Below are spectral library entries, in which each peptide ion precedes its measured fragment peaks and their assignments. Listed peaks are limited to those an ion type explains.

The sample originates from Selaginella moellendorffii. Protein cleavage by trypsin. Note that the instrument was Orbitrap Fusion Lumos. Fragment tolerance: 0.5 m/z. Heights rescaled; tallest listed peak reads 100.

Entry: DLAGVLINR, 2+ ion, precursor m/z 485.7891
201.2/15 [a2]
289.3/18 [y2]
300.4/11 [b3]
402.4/44 [y3]
403.4/15 [y3 M+1]
428.4/17 [y8++ or a5]
438.3/14 [b5-H2O]
456.3/83 [b5]
457.4/11 [b5 M+1]
476.6/100 [precursor-H2O++]
515.4/97 [y4]
569.5/47 [b6]
614.6/24 [y5]
671.5/42 [y6]
672.6/18 [y6 M+1]
682.5/27 [b7]
742.6/56 [y7]
743.6/22 [y7 M+1]
Confidence in the match: 0.99

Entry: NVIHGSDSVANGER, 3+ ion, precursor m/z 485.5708
214.1/4 [b2]
273.8/10 [y5++]
361.3/15 [y3]
405.9/10 [b8++]
446.5/70 [b9-H2O++ or b4-H2O]
455.4/82 [b9++]
458.3/8 [y4-NH3]
464.3/5 [b4]
468.1/12 [y9++]
475.2/66 [y4]
529.4/16 [y5-NH3]
530.5/6 [y5-NH3 M+1]
546.4/100 [y5]
547.5/36 [y5 M+1]
576.5/4 [b12++]
621.7/65 [y12++]
645.3/7 [y6]
723.5/5 [b7]
792.6/11 [b8-H2O]
793.5/6 [b8-H2O M+1]
810.6/23 [b8]
811.6/8 [b8 M+1]
909.7/15 [b9]
910.6/6 [b9 M+1]
Confidence in the match: 0.99

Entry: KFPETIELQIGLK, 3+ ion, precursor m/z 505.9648
317.4/18 [y3]
358.9/21 [b6++]
423.7/30 [b7++]
430.5/21 [y4]
457.4/26 [y8++]
479.7/50 [b8++]
500.4/41 [precursor-H2O+++]
543.9/28 [b9++]
558.4/21 [y5]
600.6/77 [b10++]
603.5/37 [b5]
671.6/55 [y6]
672.6/28 [y6 M+1]
685.7/22 [b12++ or y12-H2O++]
716.7/36 [b6]
800.7/100 [y7]
801.8/45 [y7 M+1]
Confidence in the match: 0.99

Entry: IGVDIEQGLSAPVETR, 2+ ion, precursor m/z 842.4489
601.5/100 [y5]
602.5/11 [y5 M+1]
672.5/51 [y6]
673.5/12 [y6 M+1]
755.6/13 [b7]
759.6/81 [y7]
760.6/24 [y7 M+1]
786.3/13 [y15++]
812.7/14 [b8]
872.7/18 [y8]
907.7/8 [b9-H2O]
908.7/8 [b9-NH3]
925.8/25 [b9]
929.7/72 [y9]
930.7/18 [y9 M+1]
994.8/16 [b10-H2O]
1012.8/20 [b10]
1013.7/8 [b10 M+1]
1057.9/42 [y10]
1058.8/12 [y10 M+1]
1065.8/24 [b11-H2O]
1066.8/12 [b11-H2O M+1]
1083.8/27 [b11]
1084.8/12 [b11 M+1]
1186.9/60 [y11]
1187.9/19 [y11 M+1]
1300.1/8 [y12]
Confidence in the match: 0.99

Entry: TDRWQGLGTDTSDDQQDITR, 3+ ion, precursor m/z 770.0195
504.5/28 [y4]
559.5/19 [b4]
590.1/21 [y10++]
616.7/42 [b11++]
632.5/37 [y5]
660.1/28 [b12++]
687.5/58 [b5]
688.7/21 [b5 M+1]
717.6/75 [b13++]
726.6/47 [y13++ or b6-H2O]
760.7/100 [y6]
811.7/30 [y15++]
857.6/85 [b7]
858.5/28 [b7 M+1]
875.5/50 [y7 or y16++]
903.4/32 [b16++]
990.7/52 [y8]
991.8/32 [y8 M+1]
1067.9/37 [b19++]
1077.7/34 [y9]
1178.8/24 [y10]
Confidence in the match: 0.99

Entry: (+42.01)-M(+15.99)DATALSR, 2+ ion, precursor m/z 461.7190
190.1/11 [b1]
375.3/8 [y3]
376.3/14 [b3]
453.0/100 [precursor-H2O++]
477.2/16 [b4]
547.5/22 [y5]
548.4/9 [b5]
618.4/7 [y6]
661.4/12 [b6]
733.6/63 [y7]
734.6/20 [y7 M+1]
748.4/5 [b7]
Confidence in the match: 0.99